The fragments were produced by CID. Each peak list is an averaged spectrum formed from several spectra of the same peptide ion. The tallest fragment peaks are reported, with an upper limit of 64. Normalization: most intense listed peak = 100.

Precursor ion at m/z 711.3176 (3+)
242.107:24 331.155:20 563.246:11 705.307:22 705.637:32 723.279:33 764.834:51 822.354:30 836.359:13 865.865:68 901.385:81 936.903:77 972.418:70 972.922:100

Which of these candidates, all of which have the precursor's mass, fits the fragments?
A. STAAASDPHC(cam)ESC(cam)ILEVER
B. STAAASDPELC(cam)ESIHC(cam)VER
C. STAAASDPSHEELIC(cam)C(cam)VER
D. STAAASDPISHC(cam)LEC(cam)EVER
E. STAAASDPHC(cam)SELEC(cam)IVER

It's C: STAAASDPSHEELIC(cam)C(cam)VER. Matched b and y ions stand at 7 for A, 8 for B, 11 for C, 7 for D and 7 for E.

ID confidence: almost certain, 99%
Peaks accounted for: 242.11 b3-H2O+; 331.16 b4+; 563.25 y4+; 705.31 b14++; 705.64 precursor-NH3+++; 723.28 y5+; 764.83 y12++; 822.35 y13++; 836.36 y6+; 865.87 y14++; 901.39 y15++; 936.90 y16++; 972.42 y17++; 972.92 y17++ iso1